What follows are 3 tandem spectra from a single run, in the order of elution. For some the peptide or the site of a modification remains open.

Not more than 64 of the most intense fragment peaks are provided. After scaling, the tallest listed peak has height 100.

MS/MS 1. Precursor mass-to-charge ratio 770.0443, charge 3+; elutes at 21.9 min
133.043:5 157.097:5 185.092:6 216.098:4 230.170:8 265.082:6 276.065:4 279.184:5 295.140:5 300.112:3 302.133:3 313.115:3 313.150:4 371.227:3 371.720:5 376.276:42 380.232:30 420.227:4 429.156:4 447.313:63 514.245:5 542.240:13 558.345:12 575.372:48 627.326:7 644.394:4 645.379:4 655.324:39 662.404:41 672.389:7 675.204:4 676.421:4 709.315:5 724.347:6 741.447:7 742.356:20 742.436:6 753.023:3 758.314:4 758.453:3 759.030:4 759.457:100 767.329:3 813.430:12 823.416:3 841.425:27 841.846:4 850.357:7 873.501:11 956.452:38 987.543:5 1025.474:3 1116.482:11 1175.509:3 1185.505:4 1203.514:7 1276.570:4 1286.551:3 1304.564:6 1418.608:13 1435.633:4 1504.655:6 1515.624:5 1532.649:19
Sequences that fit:
#1 C(+57.02)REILSVDC(+57.02)STNNPSQAK(+229.16) 0.90
Mods: carbamidomethylation on C1, carbamidomethylation on C9 and a TMT 6/10/11-plex tag on K18; Monoisotopic mass: 2307.1150 Da
Identified fragments: y5 (759.457), y2 (447.313), y3 (575.372), y1 (376.276), y4 (662.404), b5-17 (655.324), b8-17 (956.452), y5^2+ (380.232), b7-17 (841.425), b6-17 (742.356), b13-17 (1532.649), b4-17 (542.240), b12-17 (1418.608), y3-17 (558.345), b9-17 (1116.482), y6 (873.501), cleaved tag (230.170), b10-17 (1203.514), y5-18 (741.447), b11-17 (1304.564), y5-17 (742.436), PS internal (185.092), b12-18^2+ (709.315), a1 (133.043), PSQ-18 internal (295.140), y7 (987.543), y5-17^2+ (371.720), PS-28 internal (157.097), b3-17 (429.156), b12 (1435.633), y4-17 (645.379), PSQ internal (313.150), TN internal (216.098), DC(+57.02) internal (276.065), y4-18 (644.394), SVD internal (302.133), y5-18^2+ (371.227), b2-17 (300.112)

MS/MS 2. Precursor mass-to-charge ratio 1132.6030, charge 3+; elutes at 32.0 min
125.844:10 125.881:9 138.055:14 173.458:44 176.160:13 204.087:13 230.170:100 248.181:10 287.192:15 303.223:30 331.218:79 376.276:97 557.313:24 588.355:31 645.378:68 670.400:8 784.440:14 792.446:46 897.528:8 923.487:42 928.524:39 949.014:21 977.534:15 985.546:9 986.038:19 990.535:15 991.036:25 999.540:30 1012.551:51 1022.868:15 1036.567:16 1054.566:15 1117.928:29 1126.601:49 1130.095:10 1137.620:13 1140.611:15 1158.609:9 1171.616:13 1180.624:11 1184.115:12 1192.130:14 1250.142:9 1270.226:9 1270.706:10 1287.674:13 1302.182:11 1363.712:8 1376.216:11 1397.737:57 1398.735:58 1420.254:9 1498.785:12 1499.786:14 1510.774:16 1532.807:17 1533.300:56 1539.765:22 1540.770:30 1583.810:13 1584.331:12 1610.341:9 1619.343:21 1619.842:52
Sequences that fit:
#1 (+229.16)-TPELNLDQFHDK(+229.16)TPYTIMFGPDK(+229.16) at M+1 0.99
Mods: a TMT 6/10/11-plex tag on the N-terminus, a TMT 6/10/11-plex tag on K12 and a TMT 6/10/11-plex tag on K23; Monoisotopic mass: 3393.7887 Da
Identified fragments: cleaved tag (230.170), y1 (376.276), b1 (331.218), y4 (645.378), y10 iso1 (1398.735), y10 (1397.737), y22^2+ iso1 (1533.300), b7 (1012.551), precursor-17^3+ (1126.601), y5 (792.446), y6 (923.487), y12^2+ (928.524), y3 (588.355), a1 (303.223), b11 iso1 (1540.770), b13^2+ (999.540), b13-18^2+ iso1 (991.036), b3 (557.313), b11 (1539.765), b12^2+ (949.014), y13^2+ (986.038), y22^2+ (1532.807), y7 (1036.567), y14^2+ (1054.566), b8 (1140.611), b13-18^2+ (990.535), y16^2+ (1192.130), y11 iso1 (1499.786), b5 (784.440), y8 (1137.620), b9 (1287.674), b16-17^2+ (1171.616), y11 (1498.785), b18^2+ (1302.182), b6 (897.528), b4 (670.400)

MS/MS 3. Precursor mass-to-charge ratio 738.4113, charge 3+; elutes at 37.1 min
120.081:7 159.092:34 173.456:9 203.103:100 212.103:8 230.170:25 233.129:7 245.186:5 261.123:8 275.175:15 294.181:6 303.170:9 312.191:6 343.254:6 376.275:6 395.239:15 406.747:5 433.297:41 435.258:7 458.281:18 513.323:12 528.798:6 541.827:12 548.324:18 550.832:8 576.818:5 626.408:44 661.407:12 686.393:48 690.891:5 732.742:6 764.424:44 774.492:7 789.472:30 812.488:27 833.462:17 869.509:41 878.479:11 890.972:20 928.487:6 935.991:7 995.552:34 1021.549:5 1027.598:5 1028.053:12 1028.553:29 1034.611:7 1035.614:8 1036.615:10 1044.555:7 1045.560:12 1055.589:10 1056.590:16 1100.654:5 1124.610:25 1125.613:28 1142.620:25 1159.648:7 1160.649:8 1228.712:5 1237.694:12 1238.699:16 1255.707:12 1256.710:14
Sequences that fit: unidentified

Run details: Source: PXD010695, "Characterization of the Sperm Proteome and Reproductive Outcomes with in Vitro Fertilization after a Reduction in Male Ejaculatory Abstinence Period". The sample was obtained from Homo sapiens. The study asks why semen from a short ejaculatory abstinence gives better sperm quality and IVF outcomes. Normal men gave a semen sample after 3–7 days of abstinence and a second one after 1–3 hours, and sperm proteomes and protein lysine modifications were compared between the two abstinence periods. Enzyme used for proteolysis: trypsin. For these measurements the instrument was Orbitrap Fusion and fragmentation was done by HCD.